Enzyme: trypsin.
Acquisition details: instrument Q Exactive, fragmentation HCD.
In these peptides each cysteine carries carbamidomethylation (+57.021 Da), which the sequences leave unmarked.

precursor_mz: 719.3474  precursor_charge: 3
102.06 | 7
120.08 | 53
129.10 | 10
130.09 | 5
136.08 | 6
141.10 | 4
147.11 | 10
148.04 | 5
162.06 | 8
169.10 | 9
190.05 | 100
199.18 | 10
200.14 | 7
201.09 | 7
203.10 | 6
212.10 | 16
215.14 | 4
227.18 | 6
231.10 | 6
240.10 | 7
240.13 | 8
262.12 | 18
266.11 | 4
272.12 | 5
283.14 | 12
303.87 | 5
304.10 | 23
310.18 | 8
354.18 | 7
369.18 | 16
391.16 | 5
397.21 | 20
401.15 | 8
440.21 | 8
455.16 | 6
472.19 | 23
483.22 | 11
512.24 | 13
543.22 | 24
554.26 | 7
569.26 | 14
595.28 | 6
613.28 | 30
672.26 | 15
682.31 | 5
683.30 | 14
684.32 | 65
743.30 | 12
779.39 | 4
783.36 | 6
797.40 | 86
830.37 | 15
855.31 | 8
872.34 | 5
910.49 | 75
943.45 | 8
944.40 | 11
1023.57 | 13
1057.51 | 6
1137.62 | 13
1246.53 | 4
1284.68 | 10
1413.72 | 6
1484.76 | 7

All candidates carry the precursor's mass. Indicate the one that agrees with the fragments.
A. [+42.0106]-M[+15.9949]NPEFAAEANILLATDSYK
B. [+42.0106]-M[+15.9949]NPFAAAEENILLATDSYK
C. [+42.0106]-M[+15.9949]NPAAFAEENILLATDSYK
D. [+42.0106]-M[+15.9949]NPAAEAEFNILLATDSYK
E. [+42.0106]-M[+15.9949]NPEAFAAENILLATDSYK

D ([+42.0106]-M[+15.9949]NPAAEAEFNILLATDSYK). Compare the matched b and y ions: 14 for A, 14 for B, 16 for C, 22 for D and 14 for E.

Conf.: firm, 99%
Annotated peaks:
147.11 → y1
310.18 → y2
397.21 → y3
512.24 → y4
613.28 → y5
684.32 → y6
797.40 → y7
910.49 → y8
1023.57 → y9
1137.62 → y10
1284.68 → y11
1413.72 → y12
1484.76 → y13
190.05 → b1
304.10 → b2
401.15 → b3
472.19 → b4
543.22 → b5
672.26 → b6
743.30 → b7
872.34 → b8
1246.53 → b11
129.10 → y1-18
130.09 → y1-17
595.28 → y5-18
779.39 → y7-18
240.10 → b2-64
455.16 → b4-17
855.31 → b8-17
162.06 → a1
141.10 → PA-28 internal
169.10 → PA internal
199.18 → IL-28 internal
201.09 → AE internal
212.10 → NP internal
227.18 → IL internal
240.13 → PAA internal
262.12 → FN internal
272.12 → AAE internal
283.14 → NPA internal
354.18 → NPAA internal
369.18 → PAAE internal
391.16 → EFN internal
440.21 → PAAEA internal
569.26 → PAAEAE internal
102.06 → imm(E)
120.08 → imm(F)
136.08 → imm(Y)